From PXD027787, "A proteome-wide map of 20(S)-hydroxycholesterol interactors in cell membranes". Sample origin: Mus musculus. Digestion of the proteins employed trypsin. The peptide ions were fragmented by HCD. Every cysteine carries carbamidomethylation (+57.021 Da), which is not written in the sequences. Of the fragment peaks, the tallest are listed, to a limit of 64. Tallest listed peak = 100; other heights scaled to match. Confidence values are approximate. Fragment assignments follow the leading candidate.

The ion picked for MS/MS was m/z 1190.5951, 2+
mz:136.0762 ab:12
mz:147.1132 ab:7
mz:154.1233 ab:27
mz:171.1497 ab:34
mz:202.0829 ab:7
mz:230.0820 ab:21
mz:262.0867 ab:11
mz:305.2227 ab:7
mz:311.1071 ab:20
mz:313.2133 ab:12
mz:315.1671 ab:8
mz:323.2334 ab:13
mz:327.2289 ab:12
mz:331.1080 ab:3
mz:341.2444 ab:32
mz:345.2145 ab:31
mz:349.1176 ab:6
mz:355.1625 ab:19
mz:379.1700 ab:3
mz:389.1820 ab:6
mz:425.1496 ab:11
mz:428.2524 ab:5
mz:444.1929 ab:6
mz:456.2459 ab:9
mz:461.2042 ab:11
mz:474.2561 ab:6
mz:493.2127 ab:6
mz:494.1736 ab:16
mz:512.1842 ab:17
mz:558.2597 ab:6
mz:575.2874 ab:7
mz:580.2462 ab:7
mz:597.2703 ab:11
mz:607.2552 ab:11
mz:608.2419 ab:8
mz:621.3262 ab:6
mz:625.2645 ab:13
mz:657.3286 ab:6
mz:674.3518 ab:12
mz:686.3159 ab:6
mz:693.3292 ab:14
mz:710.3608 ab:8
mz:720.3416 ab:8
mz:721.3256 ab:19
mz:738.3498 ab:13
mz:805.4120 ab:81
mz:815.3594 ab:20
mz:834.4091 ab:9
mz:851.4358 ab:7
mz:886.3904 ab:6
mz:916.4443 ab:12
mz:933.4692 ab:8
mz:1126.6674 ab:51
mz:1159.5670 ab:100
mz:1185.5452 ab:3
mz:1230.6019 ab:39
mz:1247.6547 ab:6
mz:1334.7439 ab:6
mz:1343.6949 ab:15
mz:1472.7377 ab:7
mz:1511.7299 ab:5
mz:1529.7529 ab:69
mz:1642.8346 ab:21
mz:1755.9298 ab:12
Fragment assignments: imm. Y 136.0762, y1 147.1132, internal-NS 202.0829, internal-M[Oxidation]N 262.0867, b2 311.1071, internal-NSL 315.1671, internal-M[Oxidation]NS-H2O 331.1080, y3 345.2145, internal-M[Oxidation]NS 349.1176, internal-PEQ 355.1625, b3 425.1496, internal-NSLL 428.2524, y4-H2O 456.2459, internal-PSFE 461.2042, y4 474.2561, b4-H2O 494.1736, b4 512.1842, internal-PSFEP 558.2597, a5 597.2703, b5-H2O 607.2552, b5-NH3 608.2419, y5 621.3262, b5 625.2645, b6-CH4SO 674.3518, internal-PEQPSF 686.3159, a6 710.3608, b6-H2O 720.3416, b6-NH3 721.3256, b6 738.3498, y7 805.4120, b7-NH3 834.4091, b7 851.4358, y8-NH3 916.4443, y8 933.4692, y10 1159.5670, y11 1230.6019, y12 1343.6949, y13 1472.7377, y14-H2O 1511.7299, y14 1529.7529, y15 1642.8346, y16 1755.9298
Peptide call: YM[Oxidation]NSLLIGELAPEQPSFEPTK
ID confidence: 0.99
Modifications: oxidation on M2
Precursor mass error: +3.7 ppm
Intensity explained: 70%
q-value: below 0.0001
Species: Mus musculus
Precursor neutral mass: 2379.176 Da